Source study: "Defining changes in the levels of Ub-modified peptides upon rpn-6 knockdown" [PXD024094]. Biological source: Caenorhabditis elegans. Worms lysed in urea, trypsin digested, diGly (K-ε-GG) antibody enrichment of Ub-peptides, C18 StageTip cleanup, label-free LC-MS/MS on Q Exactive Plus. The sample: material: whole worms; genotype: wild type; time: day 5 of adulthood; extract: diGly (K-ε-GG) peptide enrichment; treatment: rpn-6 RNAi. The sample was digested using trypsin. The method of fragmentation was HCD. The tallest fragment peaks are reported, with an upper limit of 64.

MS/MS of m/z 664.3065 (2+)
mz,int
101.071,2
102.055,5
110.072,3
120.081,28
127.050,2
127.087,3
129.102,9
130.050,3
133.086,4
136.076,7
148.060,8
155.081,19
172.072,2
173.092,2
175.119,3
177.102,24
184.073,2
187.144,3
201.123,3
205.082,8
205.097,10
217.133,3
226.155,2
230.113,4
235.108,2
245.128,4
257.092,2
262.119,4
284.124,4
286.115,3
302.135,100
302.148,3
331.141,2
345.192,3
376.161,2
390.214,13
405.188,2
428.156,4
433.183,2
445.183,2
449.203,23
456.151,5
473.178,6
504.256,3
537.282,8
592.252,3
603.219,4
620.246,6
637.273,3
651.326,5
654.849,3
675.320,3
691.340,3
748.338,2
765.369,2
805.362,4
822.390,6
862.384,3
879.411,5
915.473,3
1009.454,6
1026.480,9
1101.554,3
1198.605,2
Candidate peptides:
1) GFGNNFK[+114.0429]FPGE, very strong
PTMs: a diglycine remnant of ubiquitin on K7
Elemental formula: C61H82N16O18
Theoretical neutral mass: 1326.5993 Da
Mass error: -0.6 ppm
Matched intensity: 76%
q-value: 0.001
Peptide ends: one end was not made by the enzyme
Order not fixed by the main ion series: G1-F2, N5-F6
Fragment annotation:
- y1, 148.060
- y2, 205.082
- y3, 302.135
- y4, 449.203
- y5, 691.340
- b2, 205.097
- b3, 262.119
- b4, 376.161
- b6, 637.273
- b7, 879.411
- b8, 1026.480
- y1-H2O, 130.050
- y3-H2O, 284.124
- b5-NH3, 473.178
- b6-NH3, 620.246
- b7-NH3, 862.384
- b8-NH3, 1009.454
- a2, 177.102
- PG-CO internal, 127.087
- PG internal, 155.081
- GN internal, 172.072
- FP-CO internal, 217.133
- FP internal, 245.128
- GNN internal, 286.115
- FPG internal, 302.148
- FK[+114.0429] internal, 390.214
- FGNN internal, 433.183
- NFK[+114.0429] internal, 504.256
- FK[+114.0429]F internal, 537.282
- NFK[+114.0429]F internal, 651.326
- imm E, 102.055
- imm F, 120.081